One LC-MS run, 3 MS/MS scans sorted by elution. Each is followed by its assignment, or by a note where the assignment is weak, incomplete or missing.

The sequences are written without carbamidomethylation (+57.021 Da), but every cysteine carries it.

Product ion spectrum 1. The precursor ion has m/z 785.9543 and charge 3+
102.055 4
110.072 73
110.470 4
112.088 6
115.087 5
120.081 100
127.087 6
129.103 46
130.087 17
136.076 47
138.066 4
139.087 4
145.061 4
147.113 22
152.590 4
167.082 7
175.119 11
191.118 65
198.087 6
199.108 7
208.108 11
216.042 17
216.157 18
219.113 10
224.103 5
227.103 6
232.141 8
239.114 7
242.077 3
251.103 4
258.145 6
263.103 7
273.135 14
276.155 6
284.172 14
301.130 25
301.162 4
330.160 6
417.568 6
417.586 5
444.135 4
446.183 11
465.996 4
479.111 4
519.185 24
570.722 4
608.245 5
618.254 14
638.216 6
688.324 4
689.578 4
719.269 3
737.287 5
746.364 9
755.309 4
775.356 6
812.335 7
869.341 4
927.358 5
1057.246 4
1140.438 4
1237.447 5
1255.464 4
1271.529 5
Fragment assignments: 102.055 is Imm-E | 110.072 is Imm-H | 129.103 is y1-H2O | 130.087 is y1-NH3 | 136.076 is Imm-Y | 147.113 is y1 | 216.042 is Imm-Y(ph) | 273.135 is a2 | 284.172 is y2 | 301.130 is b2 | 446.183 is b3-H2O | 608.245 is b5 | 688.324 is y6 | 775.356 is y7 | 927.358 is b8-H2O
Top hit: HYYSGYSSS[Phospho]PEY[Phospho]SSESTHK [speculative] / HYYSGYSS[Phospho]S[Phospho]PEYSSESTHK [speculative] / HYYSGYS[Phospho]SS[Phospho]PEYSSESTHK [speculative] / HYYSGYSS[Phospho]SPEY[Phospho]SSESTHK [speculative]
Same sequence; the site is what is uncertain.
Measured neutral mass: 2354.841 Da

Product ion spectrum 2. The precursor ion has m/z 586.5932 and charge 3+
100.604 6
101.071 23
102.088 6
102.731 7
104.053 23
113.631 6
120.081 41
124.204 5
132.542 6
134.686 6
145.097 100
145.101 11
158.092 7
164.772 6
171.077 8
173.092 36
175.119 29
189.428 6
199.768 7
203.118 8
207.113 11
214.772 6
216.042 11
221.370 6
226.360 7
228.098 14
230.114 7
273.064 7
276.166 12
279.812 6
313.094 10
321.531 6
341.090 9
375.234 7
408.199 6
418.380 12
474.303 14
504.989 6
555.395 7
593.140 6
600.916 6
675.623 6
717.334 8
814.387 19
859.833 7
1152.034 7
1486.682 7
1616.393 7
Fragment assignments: 104.053 is Imm-M | 120.081 is Imm-F | 145.097 is a2 | 158.092 is y1-NH3 | 173.092 is b2 | 175.119 is y1 | 216.042 is Imm-Y(ph) | 230.114 is b3 | 276.166 is y2 | 313.094 is int. PY[Phospho]-CO | 341.090 is int. PY[Phospho] | 375.234 is y3 | 474.303 is y4 | 717.334 is y5 | 814.387 is y6
Top hit: TAGTSFMM[Oxidation]TPY[Phospho]VVTR [tentative] / TAGTSFM[Oxidation]MTPY[Phospho]VVTR [tentative]
Same sequence; the site is what is uncertain.
Measured neutral mass: 1756.758 Da

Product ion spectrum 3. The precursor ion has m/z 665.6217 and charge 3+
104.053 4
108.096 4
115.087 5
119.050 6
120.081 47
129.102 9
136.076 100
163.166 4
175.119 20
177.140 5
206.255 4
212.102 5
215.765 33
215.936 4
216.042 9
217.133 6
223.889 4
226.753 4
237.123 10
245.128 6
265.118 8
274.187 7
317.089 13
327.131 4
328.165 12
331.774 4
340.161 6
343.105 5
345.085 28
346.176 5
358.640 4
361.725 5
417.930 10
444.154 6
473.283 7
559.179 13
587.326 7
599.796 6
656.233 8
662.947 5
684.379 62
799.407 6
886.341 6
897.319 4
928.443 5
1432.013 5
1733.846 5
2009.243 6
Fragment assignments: 120.081 is Imm-F | 136.076 is Imm-Y | 175.119 is y1 | 212.102 is int. PN | 216.042 is Imm-Y(ph) | 217.133 is int. PF-CO | 237.123 is int. TY-CO | 245.128 is int. PF | 265.118 is int. TY | 274.187 is y2 | 317.089 is a2 | 327.131 is int. DPN | 328.165 is int. PFT-H2O | 340.161 is int. PNQ | 343.105 is int. Y[Phospho]V | 345.085 is b2 | 346.176 is int. PFT | 444.154 is b3 | 473.283 is y4 | 559.179 is b4 | 587.326 is y5 | 656.233 is b5 | 684.379 is y6 | 799.407 is y7 | 886.341 is b7-H2O | 928.443 is y8
Top hit: TY[Phospho]VDPFTYEDPNQAVR [firm]
PTMs: phosphorylation on Y2
Molecular formula: C86H124N21O32P
Mass error: -1.3 ppm
Source protein: Ephrin type-A receptor 4 (Epha4, Q03137)
Residues: 595-610
Measured neutral mass: 1993.843 Da

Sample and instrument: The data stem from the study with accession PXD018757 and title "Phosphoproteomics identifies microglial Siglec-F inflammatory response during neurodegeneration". Sample: Mus musculus. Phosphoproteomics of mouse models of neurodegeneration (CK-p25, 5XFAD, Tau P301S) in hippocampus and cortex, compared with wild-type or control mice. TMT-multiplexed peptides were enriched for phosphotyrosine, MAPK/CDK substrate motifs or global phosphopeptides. The sample: method: TMT labelled, phosphopeptide enrichment, LC-MS/MS; extract: phosphotyrosine enrichment. Peptides were generated by digestion with trypsin. Fragmentation mode: HCD.